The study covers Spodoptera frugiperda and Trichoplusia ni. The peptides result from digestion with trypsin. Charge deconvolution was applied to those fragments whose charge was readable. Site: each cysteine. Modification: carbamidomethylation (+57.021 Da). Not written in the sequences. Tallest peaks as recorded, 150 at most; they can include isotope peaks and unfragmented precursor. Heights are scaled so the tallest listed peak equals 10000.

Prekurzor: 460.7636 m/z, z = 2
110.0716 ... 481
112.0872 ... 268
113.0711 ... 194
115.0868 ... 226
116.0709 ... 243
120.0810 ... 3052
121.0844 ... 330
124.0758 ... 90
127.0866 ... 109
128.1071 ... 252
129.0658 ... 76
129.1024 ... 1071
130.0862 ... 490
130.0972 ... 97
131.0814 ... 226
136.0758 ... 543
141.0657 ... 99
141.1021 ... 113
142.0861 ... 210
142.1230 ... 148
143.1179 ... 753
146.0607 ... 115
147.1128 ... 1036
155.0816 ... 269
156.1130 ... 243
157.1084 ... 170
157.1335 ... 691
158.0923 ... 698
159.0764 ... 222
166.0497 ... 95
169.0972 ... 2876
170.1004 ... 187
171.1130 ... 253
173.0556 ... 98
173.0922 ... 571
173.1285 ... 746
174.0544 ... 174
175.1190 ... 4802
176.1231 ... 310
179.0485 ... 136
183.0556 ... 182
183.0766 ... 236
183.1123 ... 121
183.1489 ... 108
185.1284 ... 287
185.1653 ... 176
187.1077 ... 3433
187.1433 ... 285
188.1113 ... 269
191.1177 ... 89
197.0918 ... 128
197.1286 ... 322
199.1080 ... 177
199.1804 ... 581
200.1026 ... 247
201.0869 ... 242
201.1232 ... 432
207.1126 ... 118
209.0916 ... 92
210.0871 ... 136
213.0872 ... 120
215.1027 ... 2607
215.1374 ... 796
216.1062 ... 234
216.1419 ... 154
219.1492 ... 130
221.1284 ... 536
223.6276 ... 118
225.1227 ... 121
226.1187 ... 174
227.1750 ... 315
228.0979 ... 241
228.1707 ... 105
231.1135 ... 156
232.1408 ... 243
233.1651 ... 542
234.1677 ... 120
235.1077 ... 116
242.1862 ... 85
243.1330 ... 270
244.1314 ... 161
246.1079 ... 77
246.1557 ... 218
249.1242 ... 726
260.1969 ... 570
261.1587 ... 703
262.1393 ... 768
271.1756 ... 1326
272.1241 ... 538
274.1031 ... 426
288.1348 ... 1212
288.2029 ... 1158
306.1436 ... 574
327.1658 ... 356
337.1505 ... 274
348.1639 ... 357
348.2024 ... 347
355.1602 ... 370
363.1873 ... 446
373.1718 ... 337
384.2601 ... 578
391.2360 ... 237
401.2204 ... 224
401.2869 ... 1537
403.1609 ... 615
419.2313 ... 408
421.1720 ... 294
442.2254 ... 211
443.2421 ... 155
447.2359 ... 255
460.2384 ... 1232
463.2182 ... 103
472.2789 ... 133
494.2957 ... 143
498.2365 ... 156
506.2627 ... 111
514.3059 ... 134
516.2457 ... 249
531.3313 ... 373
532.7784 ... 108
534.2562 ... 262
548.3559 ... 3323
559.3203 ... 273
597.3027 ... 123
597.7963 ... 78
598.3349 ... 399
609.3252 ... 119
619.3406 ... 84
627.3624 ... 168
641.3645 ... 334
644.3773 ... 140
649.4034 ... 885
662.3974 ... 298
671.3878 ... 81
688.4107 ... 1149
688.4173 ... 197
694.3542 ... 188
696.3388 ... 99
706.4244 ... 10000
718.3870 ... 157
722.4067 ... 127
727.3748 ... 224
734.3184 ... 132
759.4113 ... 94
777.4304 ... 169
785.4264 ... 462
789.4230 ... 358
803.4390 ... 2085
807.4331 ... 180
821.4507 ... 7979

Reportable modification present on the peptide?
No modification to report.

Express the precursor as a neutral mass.
The calculation (m/z − 1.00728) × 2 returns 919.513 Da.

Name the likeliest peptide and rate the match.
VDGTFLLR
Assignment confidence: confident

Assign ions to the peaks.
175.1190 (y1), 288.2029 (y2), 401.2869 (y3), 548.3559 (y4), 649.4034 (y5), 706.4244 (y6), 821.4507 (y7), 215.1027 (b2), 272.1241 (b3), 373.1718 (b4), 157.1084 (y1-H2O), 158.0923 (y1-NH3), 271.1756 (y2-NH3), 384.2601 (y3-NH3), 531.3313 (y4-NH3), 688.4173 (y6-H2O), 803.4390 (y7-H2O), 197.0918 (b2-H2O), 355.1602 (b4-H2O), 187.1077 (a2), 244.1314 (a3), 131.0814 (internal-GT-CO), 141.0657 (internal-GT-H2O), 159.0764 (internal-GT), 173.0556 (internal-DG), 199.1804 (internal-LL-CO), 221.1284 (internal-TF-CO), 227.1750 (internal-LL), 231.1135 (internal-TF-H2O), 233.1651 (internal-FL-CO), 249.1242 (internal-TF), 261.1587 (internal-FL), 274.1031 (internal-DGT), 288.1348 (internal-GTF-H2O), 306.1436 (internal-GTF), 419.2313 (internal-GTFL), 421.1720 (internal-DGTF), 112.0872 (imm R-NH3), 120.0810 (imm F), 121.0844 (imm F M+1), 176.1231 (y1 M+1), 188.1113 (a2 M+1), 216.1062 (b2 M+1), 234.1677 (internal-FL-CO M+1)